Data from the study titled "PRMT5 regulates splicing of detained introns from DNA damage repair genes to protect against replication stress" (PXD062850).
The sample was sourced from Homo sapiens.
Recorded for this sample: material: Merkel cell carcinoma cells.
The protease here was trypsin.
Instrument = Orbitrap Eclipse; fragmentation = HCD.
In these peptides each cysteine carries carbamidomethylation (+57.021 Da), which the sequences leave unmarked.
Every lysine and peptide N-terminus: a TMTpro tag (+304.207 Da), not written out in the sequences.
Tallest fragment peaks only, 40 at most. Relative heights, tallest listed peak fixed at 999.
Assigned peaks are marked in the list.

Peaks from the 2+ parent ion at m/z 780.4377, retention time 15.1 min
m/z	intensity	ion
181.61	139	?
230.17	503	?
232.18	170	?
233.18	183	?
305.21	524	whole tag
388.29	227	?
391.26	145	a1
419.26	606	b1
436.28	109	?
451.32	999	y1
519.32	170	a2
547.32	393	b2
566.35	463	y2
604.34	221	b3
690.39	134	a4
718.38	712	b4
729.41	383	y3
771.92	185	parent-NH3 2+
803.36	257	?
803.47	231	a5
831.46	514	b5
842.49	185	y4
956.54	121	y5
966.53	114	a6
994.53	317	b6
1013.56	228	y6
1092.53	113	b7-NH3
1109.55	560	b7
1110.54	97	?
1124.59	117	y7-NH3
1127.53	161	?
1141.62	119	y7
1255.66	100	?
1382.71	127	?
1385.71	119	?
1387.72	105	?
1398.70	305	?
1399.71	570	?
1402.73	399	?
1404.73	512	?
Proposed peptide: NQGNLYDK [secure, 99%]
Modifications: only the fixed ones; Chemical formula: C56[13C]14H112N14[15N]4O21; Precursor error: +0.5 ppm; Intensity explained: 65%; Bond coverage: 7 of 7; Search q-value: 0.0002; Protein: Dolichyl-diphosphooligosaccharide--protein glycosyltransferase subunit STT3B (STT3B, Q8TCJ2); Position in protein: 506-513; Residues the ladder does not order: none